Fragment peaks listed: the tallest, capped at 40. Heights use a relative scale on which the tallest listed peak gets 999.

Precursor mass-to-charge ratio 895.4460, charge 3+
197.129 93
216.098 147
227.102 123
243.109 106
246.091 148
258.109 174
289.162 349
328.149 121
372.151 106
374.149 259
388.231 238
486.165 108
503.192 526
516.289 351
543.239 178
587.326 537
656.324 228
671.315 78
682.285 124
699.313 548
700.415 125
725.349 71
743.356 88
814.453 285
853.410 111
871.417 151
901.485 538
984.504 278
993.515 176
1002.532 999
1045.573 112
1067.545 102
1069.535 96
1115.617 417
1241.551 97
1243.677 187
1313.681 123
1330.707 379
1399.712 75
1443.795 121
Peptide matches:
  MNQEPVPETSQLSQLTSNLAQVNR: very strong
PTMs: none; Formula: C111H186N34O41S; Mass error: -2.7 ppm; Share of listed intensity explained: 88%; Backbone bonds with an ion: 16 of 23; Protein: Zinc finger and BTB domain containing 2 (Zbtb2, Q3V3W4); Organism: Mus musculus; Stretches of unproven order: M1-N2, P5-V6, P7-Q11, N23-R24
What each peak is:
197.129 93 internal PV
216.098 147 internal SQ
227.102 123 internal EP
243.109 106 internal NQ
246.091 148 b2
258.109 174 internal QE
289.162 349 y2
328.149 121 internal PET
372.151 106 internal NQE
374.149 259 b3
388.231 238 y3
486.165 108 b4-NH3
503.192 526 b4
516.289 351 y4
543.239 178 internal PETSQ
587.326 537 y5
656.324 228 internal PETSQL
671.315 78 a6
682.285 124 b6-NH3
699.313 548 b6
700.415 125 y6
725.349 71 unassigned
743.356 88 unassigned
814.453 285 y7
853.410 111 unassigned
871.417 151 unassigned
901.485 538 y8
984.504 278 unassigned
993.515 176 y18²⁺
1002.532 999 y9
1045.573 112 unassigned
1067.545 102 unassigned
1069.535 96 unassigned
1115.617 417 y10
1241.551 97 b11
1243.677 187 y11
1313.681 123 y12-NH3
1330.707 379 y12
1399.712 75 unassigned
1443.795 121 y13

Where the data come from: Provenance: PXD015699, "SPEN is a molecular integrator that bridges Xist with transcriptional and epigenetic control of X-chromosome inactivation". The sample was taken from Mus musculus. Conditions of this sample: material: nuclear extract; extract: GFP-trap immunoprecipitate. Proteins were cut into peptides with trypsin. The fragmentation method was HCD, and the measurements were made on Q Exactive HF-X.